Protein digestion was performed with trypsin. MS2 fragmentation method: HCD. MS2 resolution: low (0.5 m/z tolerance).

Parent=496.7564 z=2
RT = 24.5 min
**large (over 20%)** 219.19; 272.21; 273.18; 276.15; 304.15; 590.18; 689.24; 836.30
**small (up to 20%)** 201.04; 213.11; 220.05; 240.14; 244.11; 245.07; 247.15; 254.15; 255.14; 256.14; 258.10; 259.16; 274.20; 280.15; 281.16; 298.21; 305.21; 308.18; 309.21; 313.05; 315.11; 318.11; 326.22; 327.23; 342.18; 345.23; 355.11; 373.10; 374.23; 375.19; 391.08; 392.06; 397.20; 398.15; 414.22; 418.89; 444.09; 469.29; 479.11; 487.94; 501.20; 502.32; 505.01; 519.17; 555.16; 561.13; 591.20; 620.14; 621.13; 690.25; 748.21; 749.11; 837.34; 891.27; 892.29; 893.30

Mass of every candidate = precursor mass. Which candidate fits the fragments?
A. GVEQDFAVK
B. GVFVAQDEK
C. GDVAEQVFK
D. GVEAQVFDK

GVFVAQDEK (B). The counts of b and y ions that match are 3 for A, 9 for B, 1 for C and 3 for D.

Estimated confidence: confident
Peak labels: y5+ 590.18, y6+ 689.24, y7+ 836.30, b3+ 304.15, y2+ or a3+ 276.15, y5+ 13C 591.20, y3+ 391.08, y7+ 13C 837.34, y4+ 519.17, y2-H2O+ 258.10, y6+ 13C 690.25, y4-H2O+ 501.20, y3-H2O+ 373.10, y3+ 13C 392.06